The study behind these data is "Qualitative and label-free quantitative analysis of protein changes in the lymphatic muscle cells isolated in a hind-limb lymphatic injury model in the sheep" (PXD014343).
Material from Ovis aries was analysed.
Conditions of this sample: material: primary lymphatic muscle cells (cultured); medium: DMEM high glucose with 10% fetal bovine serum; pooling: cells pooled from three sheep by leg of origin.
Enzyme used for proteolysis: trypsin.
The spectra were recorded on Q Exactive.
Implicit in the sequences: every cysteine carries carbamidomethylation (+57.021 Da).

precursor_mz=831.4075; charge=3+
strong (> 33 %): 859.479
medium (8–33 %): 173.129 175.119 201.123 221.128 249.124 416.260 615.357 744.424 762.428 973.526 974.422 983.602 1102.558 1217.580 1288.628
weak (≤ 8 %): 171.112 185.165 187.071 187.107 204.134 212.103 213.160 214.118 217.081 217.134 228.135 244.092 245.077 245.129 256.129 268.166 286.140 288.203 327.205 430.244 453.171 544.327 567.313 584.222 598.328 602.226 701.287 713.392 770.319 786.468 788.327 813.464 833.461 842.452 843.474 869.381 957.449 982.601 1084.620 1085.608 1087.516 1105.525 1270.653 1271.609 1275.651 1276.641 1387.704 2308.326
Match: VSN[Deamidated]GAGTMSVSLVADENPFAQGALR (fairly high, 85%); or none of these (very low, 15%)
PTMs: deamidation on N3 | Elemental formula: C105H170N30O38S | Bond coverage: 13 of 24 | Precursor neutral mass: 2491.201 Da | Residues the ladder does not order: V1-S2, N3-L12, G22-A23
Interpreted peaks:
859.479,y8
1288.628,y12
615.357,y6
1217.580,y11
973.526,y9
762.428,y7
416.260,y4
175.119,y1
974.422,b11-H2O
173.129,internal-SL-CO
201.123,internal-SL
1102.558,y10
544.327,y5
430.244,y8^2
1087.516,b12-H2O
217.134,internal-PF-CO
245.077,internal-DE
1271.609,y12-NH3
1105.525,b12
286.140,internal-VAD
788.327,b9-H2O
245.129,internal-PF
213.160,internal-LV
217.081,internal-DE-CO
187.107,b2
288.203,y2
187.071,internal-AD
171.112,internal-VA
244.092,internal-EN
701.287,b8-H2O
842.452,y8-NH3
212.103,internal-NP
598.328,y6-NH3
185.165,internal-LV-CO
1387.704,y13